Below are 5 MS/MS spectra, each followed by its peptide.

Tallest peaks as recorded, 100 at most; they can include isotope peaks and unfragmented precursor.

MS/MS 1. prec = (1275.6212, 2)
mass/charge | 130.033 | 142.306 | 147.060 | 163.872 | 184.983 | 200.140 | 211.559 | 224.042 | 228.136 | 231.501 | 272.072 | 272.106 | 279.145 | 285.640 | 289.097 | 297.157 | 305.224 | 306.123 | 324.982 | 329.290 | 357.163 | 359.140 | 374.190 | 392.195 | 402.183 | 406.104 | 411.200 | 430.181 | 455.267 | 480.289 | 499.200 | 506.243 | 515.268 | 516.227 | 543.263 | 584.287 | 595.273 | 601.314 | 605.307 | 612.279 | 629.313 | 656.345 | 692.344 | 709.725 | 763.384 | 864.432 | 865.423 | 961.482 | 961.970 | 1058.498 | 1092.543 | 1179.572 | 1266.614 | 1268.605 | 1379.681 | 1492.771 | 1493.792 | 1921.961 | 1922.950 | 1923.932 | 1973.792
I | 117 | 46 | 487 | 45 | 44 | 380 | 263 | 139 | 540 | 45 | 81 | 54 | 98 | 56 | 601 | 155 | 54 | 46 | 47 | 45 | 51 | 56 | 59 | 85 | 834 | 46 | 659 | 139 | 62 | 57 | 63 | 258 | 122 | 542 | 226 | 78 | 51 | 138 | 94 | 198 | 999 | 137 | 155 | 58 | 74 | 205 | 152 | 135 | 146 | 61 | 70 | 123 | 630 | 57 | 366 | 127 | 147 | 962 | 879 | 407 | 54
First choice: NLC[+71.0371]NIPC[+71.0371]SALLSSDITASVNC[+71.0371]AK 90%
Protein: Lysozyme C (LYZ, P00698)
Protein's organism: Gallus gallus
Measured neutral mass: 2549.228 Da
Identified fragments: 392.195 = y(3), 506.243 = y(4), 605.307 = y(5), 692.344 = y(6), 763.384 = y(7), 864.432 = y(8), 1092.543 = y(10), 1179.572 = y(11), 1266.614 = y(12), 1379.681 = y(13), 1492.771 = y(14), 1921.961 = y(18), 961.482 = y(18)++, 228.136 = b(2), 402.183 = b(3), 516.227 = b(4), 629.313 = b(5), 1058.498 = b(9), 499.200 = b(4)-NH3, 612.279 = b(5)-NH3, 200.140 = a(2), 374.190 = a(3), 601.314 = a(5), 272.106 = internal-PC[+71.0371], 289.097 = internal-C[+71.0371]N, 359.140 = internal-PC[+71.0371]S, 430.181 = internal-PC[+71.0371]SA, 515.268 = internal-LC[+71.0371]NI, 543.263 = internal-PC[+71.0371]SAL, 656.345 = internal-PC[+71.0371]SALL, 1922.950 = y(18) iso1

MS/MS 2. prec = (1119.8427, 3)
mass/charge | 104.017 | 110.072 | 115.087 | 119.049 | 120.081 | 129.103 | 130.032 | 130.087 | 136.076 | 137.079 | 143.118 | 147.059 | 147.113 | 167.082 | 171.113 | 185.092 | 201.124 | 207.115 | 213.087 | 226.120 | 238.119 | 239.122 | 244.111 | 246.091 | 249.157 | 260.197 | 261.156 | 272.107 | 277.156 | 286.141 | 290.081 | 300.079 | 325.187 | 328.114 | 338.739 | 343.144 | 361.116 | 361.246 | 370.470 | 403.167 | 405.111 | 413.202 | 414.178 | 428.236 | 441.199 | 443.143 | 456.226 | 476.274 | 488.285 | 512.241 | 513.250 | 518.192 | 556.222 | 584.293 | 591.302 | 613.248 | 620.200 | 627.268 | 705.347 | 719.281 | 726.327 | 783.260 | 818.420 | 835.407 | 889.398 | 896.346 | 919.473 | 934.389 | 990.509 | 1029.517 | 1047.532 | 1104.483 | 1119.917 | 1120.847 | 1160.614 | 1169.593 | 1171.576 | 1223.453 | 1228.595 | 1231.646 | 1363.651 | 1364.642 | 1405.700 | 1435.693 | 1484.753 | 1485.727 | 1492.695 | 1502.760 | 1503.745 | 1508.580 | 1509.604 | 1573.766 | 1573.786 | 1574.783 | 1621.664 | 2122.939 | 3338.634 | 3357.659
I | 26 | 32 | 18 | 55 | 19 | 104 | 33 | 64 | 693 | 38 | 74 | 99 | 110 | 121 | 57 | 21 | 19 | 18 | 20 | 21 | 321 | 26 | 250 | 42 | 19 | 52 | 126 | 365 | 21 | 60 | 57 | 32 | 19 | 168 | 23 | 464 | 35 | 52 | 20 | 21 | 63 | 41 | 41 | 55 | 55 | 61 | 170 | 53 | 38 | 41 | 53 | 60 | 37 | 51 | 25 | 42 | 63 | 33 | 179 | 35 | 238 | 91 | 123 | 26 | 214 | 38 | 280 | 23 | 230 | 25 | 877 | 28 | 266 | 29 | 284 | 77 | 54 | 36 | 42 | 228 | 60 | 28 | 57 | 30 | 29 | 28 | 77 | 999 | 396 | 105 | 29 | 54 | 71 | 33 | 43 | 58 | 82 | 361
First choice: AVDPDDIYSQDC[+71.0371]DIYAPC[+71.0371]ALGATINDDTIK 90%
Protein: Leucine dehydrogenase (yqiT, P54531)
Protein's organism: Bacillus subtilis
Measured neutral mass: 3356.506 Da
Identified fragments: 147.113 = y(1), 260.197 = y(2), 361.246 = y(3), 476.274 = y(4), 591.302 = y(5), 705.347 = y(6), 818.420 = y(7), 919.473 = y(8), 990.509 = y(9), 1047.532 = y(10), 1160.614 = y(11), 1231.646 = y(12), 1405.700 = y(13), 1502.760 = y(14), 1573.786 = y(15), 171.113 = b(2), 286.141 = b(3), 613.248 = b(6), 726.327 = b(7), 889.398 = b(8), 1104.483 = b(10), 1508.580 = b(13), 1621.664 = b(14), 129.103 = y(1)-H2O, 130.087 = y(1)-NH3, 1029.517 = y(10)-H2O, 1484.753 = y(14)-H2O, 1485.727 = y(14)-NH3, 143.118 = a(2), 185.092 = internal-DP-CO, 213.087 = internal-DP, 244.111 = internal-PC[+71.0371]-CO, 246.091 = internal-C[+71.0371]A, 272.107 = internal-PC[+71.0371], 277.156 = internal-IY, 290.081 = internal-DC[+71.0371], 328.114 = internal-DPD, 343.144 = internal-APC[+71.0371], 403.167 = internal-C[+71.0371]DI, 414.178 = internal-APC[+71.0371]A, 441.199 = internal-PDDI, 443.143 = internal-DPDD, 456.226 = internal-PC[+71.0371]AL, 513.250 = internal-PC[+71.0371]ALG, 518.192 = internal-DC[+71.0371]DI, 136.076 = Y immonium, 137.079 = Y immonium iso1, 1574.783 = y(15) iso1

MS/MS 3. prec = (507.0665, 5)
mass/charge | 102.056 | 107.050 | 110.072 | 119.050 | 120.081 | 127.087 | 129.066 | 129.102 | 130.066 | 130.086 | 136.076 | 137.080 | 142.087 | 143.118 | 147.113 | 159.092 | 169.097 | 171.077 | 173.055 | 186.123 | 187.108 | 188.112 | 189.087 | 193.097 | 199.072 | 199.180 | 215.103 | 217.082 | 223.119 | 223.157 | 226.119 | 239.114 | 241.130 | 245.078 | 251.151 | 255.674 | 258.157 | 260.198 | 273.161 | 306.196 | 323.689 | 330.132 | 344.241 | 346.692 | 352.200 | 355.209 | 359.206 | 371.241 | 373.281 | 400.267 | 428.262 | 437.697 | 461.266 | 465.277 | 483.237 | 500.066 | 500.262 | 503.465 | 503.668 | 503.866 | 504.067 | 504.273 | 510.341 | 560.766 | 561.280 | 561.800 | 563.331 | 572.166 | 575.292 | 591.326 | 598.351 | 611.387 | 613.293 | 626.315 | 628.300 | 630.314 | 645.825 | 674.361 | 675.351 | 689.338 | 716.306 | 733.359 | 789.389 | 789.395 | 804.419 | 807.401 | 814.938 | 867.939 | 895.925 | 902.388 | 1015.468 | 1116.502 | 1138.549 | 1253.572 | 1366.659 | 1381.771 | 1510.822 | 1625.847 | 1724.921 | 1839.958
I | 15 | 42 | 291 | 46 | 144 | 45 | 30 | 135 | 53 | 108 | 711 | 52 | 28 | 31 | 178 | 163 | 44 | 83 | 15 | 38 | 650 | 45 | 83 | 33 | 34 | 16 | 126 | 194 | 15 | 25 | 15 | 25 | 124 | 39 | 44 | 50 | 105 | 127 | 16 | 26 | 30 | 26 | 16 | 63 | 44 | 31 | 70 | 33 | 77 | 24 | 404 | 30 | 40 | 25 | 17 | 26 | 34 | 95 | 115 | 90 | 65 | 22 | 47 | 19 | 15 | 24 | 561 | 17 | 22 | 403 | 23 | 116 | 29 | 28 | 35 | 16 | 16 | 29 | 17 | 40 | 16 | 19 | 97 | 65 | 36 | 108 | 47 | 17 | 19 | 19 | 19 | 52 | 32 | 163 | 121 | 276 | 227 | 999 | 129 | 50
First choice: TRLGYTDVDEWREWLTHILK 99%
Explained intensity: 81%
Protein: Probable tRNA-dihydrouridine synthase 2 (dus2, O31546)
Protein's organism: Bacillus subtilis
Measured neutral mass: 2530.296 Da
Identified fragments: 147.113 = y(1), 260.198 = y(2), 373.281 = y(3), 510.341 = y(4), 255.674 = y(4)++, 611.387 = y(5), 306.196 = y(5)++, 598.351 = y(9)++, 1381.771 = y(10), 461.266 = y(10)+++, 1510.822 = y(11), 504.273 = y(11)+++, 1625.847 = y(12), 1724.921 = y(13), 1839.958 = y(14), 258.157 = b(2), 371.241 = b(3), 186.123 = b(3)++, 428.262 = b(4), 591.326 = b(5), 346.692 = b(6)++, 807.401 = b(7), 129.102 = y(1)-H2O, 130.086 = y(1)-NH3, 804.419 = y(12)-H2O++, 241.130 = b(2)-NH3, 674.361 = b(6)-H2O, 675.351 = b(6)-NH3, 789.389 = b(7)-H2O, 400.267 = a(4), 563.331 = a(5), 503.465 = precursor-H2O^5, 503.668 = precursor-NH3^5, 187.108 = internal-DV-CO, 189.087 = internal-TD-CO, 199.072 = internal-TD-H2O, 215.103 = internal-DV, 217.082 = internal-TD, 223.157 = internal-HI-CO, 239.114 = internal-TH, 245.078 = internal-DE, 251.151 = internal-HI, 330.132 = internal-DVD, 352.200 = internal-LTH, 102.056 = E immonium, 110.072 = H immonium, 136.076 = Y immonium, 159.092 = W immonium, 137.080 = Y immonium iso1, 188.112 = internal-DV-CO iso1, 503.866 = precursor-NH3^5 iso1, 504.067 = precursor-NH3^5 iso2

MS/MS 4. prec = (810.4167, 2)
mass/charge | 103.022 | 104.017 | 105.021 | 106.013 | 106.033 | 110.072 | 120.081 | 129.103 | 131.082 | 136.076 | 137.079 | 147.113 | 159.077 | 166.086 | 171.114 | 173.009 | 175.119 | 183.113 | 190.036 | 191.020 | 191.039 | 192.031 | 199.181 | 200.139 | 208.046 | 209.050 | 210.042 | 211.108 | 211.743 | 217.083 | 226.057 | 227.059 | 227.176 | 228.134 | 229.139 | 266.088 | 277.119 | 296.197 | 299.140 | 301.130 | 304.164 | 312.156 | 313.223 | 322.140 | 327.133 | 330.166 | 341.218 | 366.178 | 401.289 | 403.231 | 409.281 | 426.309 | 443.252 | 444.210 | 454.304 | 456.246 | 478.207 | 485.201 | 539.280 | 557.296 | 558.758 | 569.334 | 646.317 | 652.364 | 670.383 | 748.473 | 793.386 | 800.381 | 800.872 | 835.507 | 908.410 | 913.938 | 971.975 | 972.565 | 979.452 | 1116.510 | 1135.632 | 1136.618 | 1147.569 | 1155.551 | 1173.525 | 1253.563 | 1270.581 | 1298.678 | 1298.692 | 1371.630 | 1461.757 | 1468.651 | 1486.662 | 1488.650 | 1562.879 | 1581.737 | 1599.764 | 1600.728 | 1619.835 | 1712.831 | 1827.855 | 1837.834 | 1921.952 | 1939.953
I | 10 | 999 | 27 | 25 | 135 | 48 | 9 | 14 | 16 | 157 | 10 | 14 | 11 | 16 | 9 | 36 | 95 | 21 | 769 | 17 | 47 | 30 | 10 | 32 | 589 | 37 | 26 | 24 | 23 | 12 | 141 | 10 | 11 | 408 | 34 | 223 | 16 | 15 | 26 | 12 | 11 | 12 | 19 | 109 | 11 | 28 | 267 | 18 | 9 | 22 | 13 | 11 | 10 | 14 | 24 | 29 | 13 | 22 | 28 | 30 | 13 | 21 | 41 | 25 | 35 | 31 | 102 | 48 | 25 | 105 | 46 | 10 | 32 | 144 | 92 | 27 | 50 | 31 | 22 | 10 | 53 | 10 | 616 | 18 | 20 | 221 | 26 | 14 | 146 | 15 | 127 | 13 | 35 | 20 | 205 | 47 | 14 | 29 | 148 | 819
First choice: SAYYYHSAYLLIR 90%
Explained intensity: 13%
Protein: Regulatory protein RapG (rapG, O32294)
Protein's organism: Bacillus subtilis
Measured neutral mass: 1618.819 Da
Identified fragments: 175.119 = y(1), 401.289 = y(3), 748.473 = y(6), 835.507 = y(7), 972.565 = y(8), 1135.632 = y(9), 1298.692 = y(10), 1461.757 = y(11), 159.077 = b(2), 322.140 = b(3), 485.201 = b(4), 131.082 = a(2), 1619.835 = precursor, 110.072 = H immonium, 136.076 = Y immonium, 137.079 = Y immonium iso1

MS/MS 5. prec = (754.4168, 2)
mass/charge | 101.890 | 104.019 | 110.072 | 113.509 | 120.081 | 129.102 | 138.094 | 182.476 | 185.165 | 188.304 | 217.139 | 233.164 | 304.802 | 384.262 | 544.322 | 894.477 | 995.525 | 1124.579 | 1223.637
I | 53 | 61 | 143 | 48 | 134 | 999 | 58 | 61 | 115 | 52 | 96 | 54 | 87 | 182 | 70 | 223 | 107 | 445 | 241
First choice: GVKVETPLQAYFR 90%
Explained intensity: 72%
Protein: Iron-sulfur cluster assembly protein SufB (sufB, O32162)
Protein's organism: Bacillus subtilis
Measured neutral mass: 1506.819 Da
Identified fragments: 894.477 = y(7), 995.525 = y(8), 1124.579 = y(9), 1223.637 = y(10), 384.262 = b(4), 129.102 = a(2), 120.081 = F immonium

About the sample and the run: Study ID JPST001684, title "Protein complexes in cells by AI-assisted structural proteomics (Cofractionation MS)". The sample analysed here came from Bacillus subtilis subsp. subtilis str. 168. Digestion of the proteins employed trypsin. Spectra were acquired on Q Exactive.